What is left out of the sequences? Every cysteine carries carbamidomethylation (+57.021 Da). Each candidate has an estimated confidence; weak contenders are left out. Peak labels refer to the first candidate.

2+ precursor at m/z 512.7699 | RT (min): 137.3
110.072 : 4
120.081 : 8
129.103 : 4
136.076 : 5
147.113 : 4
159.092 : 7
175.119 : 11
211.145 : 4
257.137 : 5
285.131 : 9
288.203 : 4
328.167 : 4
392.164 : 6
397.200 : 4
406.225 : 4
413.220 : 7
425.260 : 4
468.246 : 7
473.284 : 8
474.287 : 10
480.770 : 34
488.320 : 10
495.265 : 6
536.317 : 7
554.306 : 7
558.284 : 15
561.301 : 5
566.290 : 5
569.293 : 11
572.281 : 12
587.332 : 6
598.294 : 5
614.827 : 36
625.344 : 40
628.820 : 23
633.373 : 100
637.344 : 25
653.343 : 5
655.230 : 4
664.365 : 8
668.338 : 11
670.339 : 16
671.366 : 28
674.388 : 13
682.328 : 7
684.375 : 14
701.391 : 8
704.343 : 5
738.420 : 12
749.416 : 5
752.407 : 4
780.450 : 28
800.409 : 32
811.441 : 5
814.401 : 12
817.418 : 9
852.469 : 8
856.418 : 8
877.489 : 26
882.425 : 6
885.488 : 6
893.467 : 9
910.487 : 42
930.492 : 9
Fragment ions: F immonium (120.081) | y1 (175.119) | b3-CH4SO (328.167) | b3 (392.164) | p-CH4SO^2 (480.770) | y4 (536.317) | y5 (633.373) | y6 (780.450) | y7 (877.489)
Proposed sequence: M[+15.9949]PFPLTFR (99%)
Mods: oxidation on M1; Molecular formula: C49H73N11O11S; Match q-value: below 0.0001; From protein: ER membrane protein complex subunit 3 (BN1205_025410, B9PHI9); Measured neutral mass: 1023.525 Da; Residues the ladder does not order: L5-F7

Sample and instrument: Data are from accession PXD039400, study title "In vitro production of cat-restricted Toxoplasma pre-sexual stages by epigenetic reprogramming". Species in the dataset: Homo sapiens and Toxoplasma gondii RH. Protein cleavage by trypsin. The instrument used was Q Exactive HF.